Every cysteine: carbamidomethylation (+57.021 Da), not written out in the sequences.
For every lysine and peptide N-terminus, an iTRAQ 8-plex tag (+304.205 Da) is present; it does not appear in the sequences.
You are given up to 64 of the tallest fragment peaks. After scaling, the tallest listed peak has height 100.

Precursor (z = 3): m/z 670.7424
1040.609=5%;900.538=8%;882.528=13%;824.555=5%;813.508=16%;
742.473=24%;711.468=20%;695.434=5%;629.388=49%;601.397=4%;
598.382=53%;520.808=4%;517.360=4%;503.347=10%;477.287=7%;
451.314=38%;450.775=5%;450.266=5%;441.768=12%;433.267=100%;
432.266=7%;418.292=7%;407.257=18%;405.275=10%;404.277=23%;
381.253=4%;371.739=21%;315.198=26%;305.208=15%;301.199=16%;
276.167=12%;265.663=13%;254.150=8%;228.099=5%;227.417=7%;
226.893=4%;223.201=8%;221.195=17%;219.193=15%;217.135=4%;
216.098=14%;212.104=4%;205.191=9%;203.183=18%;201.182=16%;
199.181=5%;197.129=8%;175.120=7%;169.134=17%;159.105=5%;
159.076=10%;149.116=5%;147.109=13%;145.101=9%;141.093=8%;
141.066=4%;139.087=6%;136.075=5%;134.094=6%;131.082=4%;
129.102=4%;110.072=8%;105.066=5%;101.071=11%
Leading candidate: QPVIASASQLIFK
Confidence: almost certain, 99%
Intensity explained: 52%; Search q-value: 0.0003; Measured neutral mass: 2009.205 Da; Order taken from the database: P2-V3, A7-Q9
Ion assignments:
mz,ion
101.071,Imm-Q
131.082,internal AS-CO
141.066,internal AS-H2O
159.076,internal AS
169.134,internal PV-CO
197.129,internal PV
216.098,internal SQ
305.208,intact tag
405.275,a1
433.267,b1
451.314,y1
598.382,y2
601.397,a3
629.388,b3
711.468,y3
742.473,b4
813.508,b5
824.555,y4
882.528,b6-H2O
900.538,b6
1040.609,b8-H2O

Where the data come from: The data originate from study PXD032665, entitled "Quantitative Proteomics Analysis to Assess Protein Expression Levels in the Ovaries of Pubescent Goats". The material is from Capra hircus. Conditions of this sample: strain: Anhui white goat; material: ovary; itraq mix: prepubertal and pubertal ovaries. The sample was digested using trypsin. Acquisition was done on Q Exactive HF.